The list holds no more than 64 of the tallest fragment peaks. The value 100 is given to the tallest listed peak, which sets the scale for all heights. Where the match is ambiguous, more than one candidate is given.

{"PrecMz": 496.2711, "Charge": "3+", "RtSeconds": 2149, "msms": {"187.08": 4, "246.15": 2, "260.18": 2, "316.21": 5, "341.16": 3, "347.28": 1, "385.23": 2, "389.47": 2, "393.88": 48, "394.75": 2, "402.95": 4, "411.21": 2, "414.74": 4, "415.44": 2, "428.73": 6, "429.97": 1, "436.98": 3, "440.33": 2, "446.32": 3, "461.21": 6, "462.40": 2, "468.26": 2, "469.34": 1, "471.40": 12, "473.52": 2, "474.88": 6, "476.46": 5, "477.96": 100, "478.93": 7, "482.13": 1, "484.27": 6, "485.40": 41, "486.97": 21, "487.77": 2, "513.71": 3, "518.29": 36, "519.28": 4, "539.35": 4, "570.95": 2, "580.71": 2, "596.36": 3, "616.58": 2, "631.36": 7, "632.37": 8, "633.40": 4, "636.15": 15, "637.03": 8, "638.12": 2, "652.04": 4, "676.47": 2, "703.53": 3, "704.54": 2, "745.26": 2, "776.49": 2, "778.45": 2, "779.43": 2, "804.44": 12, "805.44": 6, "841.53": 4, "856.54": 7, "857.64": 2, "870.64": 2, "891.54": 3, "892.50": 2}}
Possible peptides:
  KPTLVGPYLGNDGR | near certain
Modified residues: none
Backbone bonds with an ion: 5 of 13
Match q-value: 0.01
Residues the ladder does not order: K1-V5, P7-Y8, N11-R14
Annotation: {"y(6)++": 316.21, "b(8)++": 428.73, "y(8)++": 446.32, "y(4)+": 461.21, "y(4)+ isotope": 462.40, "y(9)++": 474.88, "b(9)++": 485.40, "y(5)+": 518.29, "y(5)+ isotope": 519.28, "b(5)+": 539.35, "b(6)+": 596.36, "b(8)+": 856.54, "b(8)+ isotope": 857.64, "y(8)+": 891.54, "y(8)+ isotope": 892.50}

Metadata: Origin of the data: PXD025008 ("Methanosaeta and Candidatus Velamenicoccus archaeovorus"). Conditions of this sample: run type: fraction series; organism: Methanosaeta and Candidatus Velamenicoccus archaeovorus (enrichment culture); material: cells; medium: methanogenic medium with limonene as carbon source; fraction: gel slice 02. The protease used was trypsin. Acquisition: CID on LTQ Orbitrap Velos. The fragment scans are low resolution (about ±0.5 m/z).